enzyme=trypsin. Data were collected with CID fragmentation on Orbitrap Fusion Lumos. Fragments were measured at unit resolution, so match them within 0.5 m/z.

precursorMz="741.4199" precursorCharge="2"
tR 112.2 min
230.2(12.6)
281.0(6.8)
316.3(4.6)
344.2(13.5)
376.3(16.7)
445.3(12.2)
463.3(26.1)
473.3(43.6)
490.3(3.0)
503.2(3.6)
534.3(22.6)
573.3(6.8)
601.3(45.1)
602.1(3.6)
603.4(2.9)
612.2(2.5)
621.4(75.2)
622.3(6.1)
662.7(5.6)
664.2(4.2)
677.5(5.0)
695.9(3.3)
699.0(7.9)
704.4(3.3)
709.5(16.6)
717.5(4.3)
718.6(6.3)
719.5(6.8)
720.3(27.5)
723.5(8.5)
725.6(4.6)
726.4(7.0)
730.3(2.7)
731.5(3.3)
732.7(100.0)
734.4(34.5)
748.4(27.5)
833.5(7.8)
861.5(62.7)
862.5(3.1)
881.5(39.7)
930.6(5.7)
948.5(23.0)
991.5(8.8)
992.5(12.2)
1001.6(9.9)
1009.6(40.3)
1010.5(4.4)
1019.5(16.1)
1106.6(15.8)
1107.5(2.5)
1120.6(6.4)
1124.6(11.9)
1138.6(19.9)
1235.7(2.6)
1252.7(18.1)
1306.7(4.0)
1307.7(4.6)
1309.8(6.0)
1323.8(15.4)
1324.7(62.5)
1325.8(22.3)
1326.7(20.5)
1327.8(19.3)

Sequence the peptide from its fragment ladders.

The precursor, m/z 741.4199 with charge state 2+, has neutral mass 1480.825 Da.

Stepping through the y ions from the C-terminus, beginning from water plus a proton (19.018):
y1 376.3: +357.3 = K(+229.16)
y2 463.3: +87.0 = S
y3 534.3: +71.0 = A
y4 621.4: +87.1 = S
y5 734.4: +113.0 = L/I
y6 881.5: +147.1 = F
y7 1009.6: +128.1 = Q
y8 1138.6: +129.0 = E
Last y ion to whole peptide (MH+): 343.2 = N with the terminal +229.16

The b series goes from the N-terminus, and its starting value is a proton (1.007):
b1 344.2: +343.2 = N with the terminal +229.16
b2 473.3: +129.1 = E
b3 601.3: +128.0 = Q
b4 748.4: +147.1 = F
b5 861.5: +113.1 = L/I
b6 948.5: +87.0 = S
b7 1019.5: +71.0 = A
b8 1106.6: +87.1 = S
Interval from the last b ion to the full peptide (MH+ less H2O): 357.2 = K(+229.16)

The match is the peptide (+229.16)-NEQFISASK(+229.16). Its calculated mass is 1480.829 Da. Caveat: nothing in these steps tells L from I.

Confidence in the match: high
Labelled peaks: 376.3 y1; 463.3 y2; 534.3 y3; 621.4 y4; 734.4 y5; 881.5 y6; 1009.6 y7; 1138.6 y8; 344.2 b1; 473.3 b2; 601.3 b3; 748.4 b4; 861.5 b5; 948.5 b6; 1019.5 b7; 1106.6 b8; 717.5 y5-NH3; 992.5 y7-NH3; 1120.6 y8-H2O; 730.3 b4-H2O; 731.5 b4-NH3; 930.6 b6-H2O; 1001.6 b7-H2O; 316.3 a1; 445.3 a2; 573.3 a3; 833.5 a5; 991.5 a7 or y7-H2O; 732.7 prec-H2O²⁺; 602.1 b3 M+1; 622.3 y4 M+1; 862.5 b5 M+1; 1010.5 y7 M+1; 1107.5 b8 M+1